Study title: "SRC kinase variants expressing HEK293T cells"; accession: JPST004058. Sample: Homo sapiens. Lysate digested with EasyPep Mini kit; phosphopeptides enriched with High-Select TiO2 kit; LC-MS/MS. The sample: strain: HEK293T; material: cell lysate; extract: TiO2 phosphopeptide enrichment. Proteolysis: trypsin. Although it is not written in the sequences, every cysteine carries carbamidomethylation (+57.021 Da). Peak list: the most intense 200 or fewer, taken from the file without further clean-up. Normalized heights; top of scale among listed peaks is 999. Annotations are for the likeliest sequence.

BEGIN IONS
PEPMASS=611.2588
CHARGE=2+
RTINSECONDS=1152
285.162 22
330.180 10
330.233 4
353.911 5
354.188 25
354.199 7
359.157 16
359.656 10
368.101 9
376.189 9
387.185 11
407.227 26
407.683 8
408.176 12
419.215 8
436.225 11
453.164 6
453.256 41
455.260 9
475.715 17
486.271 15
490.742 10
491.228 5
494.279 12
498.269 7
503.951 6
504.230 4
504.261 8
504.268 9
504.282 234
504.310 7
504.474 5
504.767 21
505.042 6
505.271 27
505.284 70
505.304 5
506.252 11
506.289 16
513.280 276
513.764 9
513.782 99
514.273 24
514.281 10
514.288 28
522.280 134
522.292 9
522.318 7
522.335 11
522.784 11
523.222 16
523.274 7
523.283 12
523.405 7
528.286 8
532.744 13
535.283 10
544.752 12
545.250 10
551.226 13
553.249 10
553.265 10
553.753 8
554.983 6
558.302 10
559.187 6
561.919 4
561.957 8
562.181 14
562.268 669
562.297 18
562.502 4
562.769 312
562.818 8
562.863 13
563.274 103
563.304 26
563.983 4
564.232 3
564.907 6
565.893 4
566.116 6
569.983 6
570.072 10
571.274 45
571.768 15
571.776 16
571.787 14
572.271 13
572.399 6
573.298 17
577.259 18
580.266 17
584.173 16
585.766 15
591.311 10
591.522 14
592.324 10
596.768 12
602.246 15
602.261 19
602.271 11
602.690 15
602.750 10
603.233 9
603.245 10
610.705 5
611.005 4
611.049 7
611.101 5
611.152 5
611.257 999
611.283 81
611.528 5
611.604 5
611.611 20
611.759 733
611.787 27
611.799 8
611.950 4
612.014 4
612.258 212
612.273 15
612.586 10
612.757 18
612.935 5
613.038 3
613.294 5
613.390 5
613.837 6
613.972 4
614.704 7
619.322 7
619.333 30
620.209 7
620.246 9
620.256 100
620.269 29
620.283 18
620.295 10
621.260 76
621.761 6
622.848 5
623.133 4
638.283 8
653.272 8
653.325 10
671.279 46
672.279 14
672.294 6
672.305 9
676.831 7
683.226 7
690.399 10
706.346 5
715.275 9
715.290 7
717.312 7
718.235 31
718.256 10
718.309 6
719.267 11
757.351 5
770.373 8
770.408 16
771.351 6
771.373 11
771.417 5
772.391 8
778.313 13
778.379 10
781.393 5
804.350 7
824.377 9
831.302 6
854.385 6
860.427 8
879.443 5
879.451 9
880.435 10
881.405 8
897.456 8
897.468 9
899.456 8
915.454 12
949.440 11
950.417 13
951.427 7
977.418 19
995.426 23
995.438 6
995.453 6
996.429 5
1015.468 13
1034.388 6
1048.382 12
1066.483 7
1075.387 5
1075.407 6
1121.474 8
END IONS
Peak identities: 407.227 y3 +PYK; 504.282 y4 +P; 671.279 y5 +S[+79.9663]; 285.162 b2 +RQ; 551.226 b4 +S[+79.9663]V; 718.235 b5 +S[+79.9663]; 1075.407 b8 +PPY; 486.271 y4-H2O; 573.298 y5-H3PO4; 653.272 y5-H2O; 1048.382 y8-NH3; 354.188 b3-H3PO4; 453.256 b4-H3PO4; 620.256 b5-H3PO4; 717.312 b6-H3PO4; 359.157 b6-H3PO4(2+); 407.683 b7-H3PO4(2+); 977.418 b8-H3PO4; 562.268 precursor-H3PO4(2+); 602.246 precursor-H2O(2+); 611.257 precursor(2+); 359.656 b6-H3PO4(2+) M+1; 562.769 precursor-H3PO4(2+) M+1; 563.274 precursor-H3PO4(2+) M+2; 672.279 y5 M+1; 718.309 b6-H3PO4 M+1
Leading candidate: RQS[+79.9663]VS[+79.9663]PPYK (0.99)
Modifications: phosphorylation on S3 and phosphorylation on S5 | Intensity explained: 45% | Backbone bonds with an ion: 5 of 8 | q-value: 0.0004 | Protein: Cyclin-dependent kinase 12 (CDK12, Q9NYV4) | Protein's organism: Homo sapiens | Measured neutral mass: 1220.503 Da | Order not fixed by the main ion series: R1-Q2, S3-V4, P7-Y8